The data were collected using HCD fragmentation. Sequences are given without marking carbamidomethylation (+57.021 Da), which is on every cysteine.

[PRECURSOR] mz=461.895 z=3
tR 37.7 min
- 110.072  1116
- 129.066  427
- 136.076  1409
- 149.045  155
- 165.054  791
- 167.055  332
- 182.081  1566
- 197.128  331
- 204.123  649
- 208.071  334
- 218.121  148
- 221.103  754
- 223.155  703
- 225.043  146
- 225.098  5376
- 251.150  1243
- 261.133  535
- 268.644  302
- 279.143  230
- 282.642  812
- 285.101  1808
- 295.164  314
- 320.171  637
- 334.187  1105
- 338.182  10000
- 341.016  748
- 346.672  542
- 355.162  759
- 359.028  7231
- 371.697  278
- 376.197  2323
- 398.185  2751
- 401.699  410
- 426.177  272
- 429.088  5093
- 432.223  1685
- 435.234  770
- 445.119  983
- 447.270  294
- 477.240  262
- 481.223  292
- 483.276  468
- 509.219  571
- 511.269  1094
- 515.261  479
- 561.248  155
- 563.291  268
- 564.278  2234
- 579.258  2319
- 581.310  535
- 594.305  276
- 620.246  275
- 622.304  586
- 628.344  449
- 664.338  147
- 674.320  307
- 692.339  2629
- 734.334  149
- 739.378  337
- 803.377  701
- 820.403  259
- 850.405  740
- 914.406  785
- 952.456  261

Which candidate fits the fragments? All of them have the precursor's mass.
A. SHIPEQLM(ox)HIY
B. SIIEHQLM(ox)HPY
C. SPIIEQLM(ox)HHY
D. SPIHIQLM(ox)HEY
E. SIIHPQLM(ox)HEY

Option: A; peptide: SHIPEQLM(ox)HIY.

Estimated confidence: 0.99
Assignments: 182.081 (y1), 295.164 (y2), 432.223 (y3), 579.258 (y4), 820.403 (y6), 225.098 (b2), 338.182 (b3), 435.234 (b4), 218.121 (b4 2+), 564.278 (b5), 282.642 (b5 2+), 692.339 (b6), 346.672 (b6 2+), 952.456 (b8), 515.261 (y4-CH4SO), 561.248 (y4-H2O), 628.344 (y5-CH4SO), 803.377 (y6-NH3), 320.171 (b3-H2O), 674.320 (b6-H2O), 664.338 (a6), 223.155 (int HI-CO), 251.150 (int HI), 285.101 (int M(ox)H), 355.162 (int PEQ), 398.185 (int LM(ox)H), 511.269 (int LM(ox)HI), 110.072 (imm(H)), 136.076 (imm(Y))